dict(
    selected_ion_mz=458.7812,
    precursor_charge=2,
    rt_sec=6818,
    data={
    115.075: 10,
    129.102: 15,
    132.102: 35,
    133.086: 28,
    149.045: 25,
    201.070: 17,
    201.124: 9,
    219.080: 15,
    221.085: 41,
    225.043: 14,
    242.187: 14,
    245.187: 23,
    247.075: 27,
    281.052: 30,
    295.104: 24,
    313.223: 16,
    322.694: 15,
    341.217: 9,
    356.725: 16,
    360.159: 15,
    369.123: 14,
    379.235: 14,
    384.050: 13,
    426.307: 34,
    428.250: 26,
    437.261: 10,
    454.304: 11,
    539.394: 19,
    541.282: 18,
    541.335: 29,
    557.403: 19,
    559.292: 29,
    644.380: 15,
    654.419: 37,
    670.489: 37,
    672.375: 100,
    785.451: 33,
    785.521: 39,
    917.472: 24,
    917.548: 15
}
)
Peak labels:
m/z 132.102: y1 +L
m/z 245.187: y2 +L
m/z 557.403: y5 +KAL
m/z 670.489: y6 +L
m/z 785.521: y7 +D
m/z 247.075: b2 +MD
m/z 360.159: b3 +L
m/z 559.292: b5 +KA
m/z 672.375: b6 +L
m/z 541.282: b5-H2O
m/z 219.080: a2
m/z 644.380: a6
m/z 242.187: LK internal
m/z 313.223: LKA internal
m/z 426.307: LKAL internal
m/z 428.250: DLKA internal
Sequence: MDLKALLL
Confidence: 99%
Formula: C42H77N9O11S
Intensity explained: 49%
Bonds covered: 6 of 7
Protein's organism: Homo sapiens
Order not shown by the fragments: K4-A5

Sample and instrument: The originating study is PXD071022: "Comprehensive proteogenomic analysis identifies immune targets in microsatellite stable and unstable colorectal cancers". The sample under study is from Homo sapiens. Experimental condition: material: primary tumor tissue (large intestine); clinical group: colorectal adenocarcinoma; extract: HLA class I peptides (W6/32 immunoprecipitation). Data were acquired on peptides that had not been treated with a protease. Which instrument? Orbitrap Ascend.